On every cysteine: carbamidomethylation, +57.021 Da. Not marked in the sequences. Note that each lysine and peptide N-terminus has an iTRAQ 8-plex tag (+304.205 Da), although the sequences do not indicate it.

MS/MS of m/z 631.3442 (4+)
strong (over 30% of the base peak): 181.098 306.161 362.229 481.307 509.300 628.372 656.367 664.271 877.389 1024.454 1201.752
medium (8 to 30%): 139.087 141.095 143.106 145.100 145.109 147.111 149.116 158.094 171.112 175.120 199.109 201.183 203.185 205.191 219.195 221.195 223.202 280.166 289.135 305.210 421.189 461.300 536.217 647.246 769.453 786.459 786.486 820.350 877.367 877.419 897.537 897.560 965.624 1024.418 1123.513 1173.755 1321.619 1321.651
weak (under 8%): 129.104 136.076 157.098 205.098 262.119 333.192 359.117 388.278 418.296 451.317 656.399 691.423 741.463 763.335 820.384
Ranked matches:
1. GFFIKPTVFGGVQDDMR - 0.99
Matched intensity: 70%
Bond coverage: 15 of 16
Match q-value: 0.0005
Precursor neutral mass: 2521.348 Da
Peak assignments: 157.098 internal GV | 158.094 y1-NH3 | 171.112 internal PT-CO | 175.120 y1 | 181.098 internal PT-H2O | 199.109 internal PT | 205.098 internal FG | 262.119 internal FGG | 289.135 y2-NH3 | 305.210 intact tag | 306.161 y2 | 359.117 internal QDD | 362.229 b1 | 421.189 y3 | 481.307 a2 | 509.300 b2 | 536.217 y4 | 628.372 a3 | 647.246 y5-NH3 | 656.367 b3 | 664.271 y5 | 691.423 b7-H2O++ | 741.463 b8-NH3++ | 763.335 y6 | 769.453 b4 | 820.350 y7 | 877.389 y8 | 1024.454 y9 | 1123.513 y10 | 1173.755 a5 | 1201.752 b5 | 1321.619 y12

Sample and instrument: The sample derives from Felis catus. Protease used: trypsin. The instrument used was TripleTOF 5600.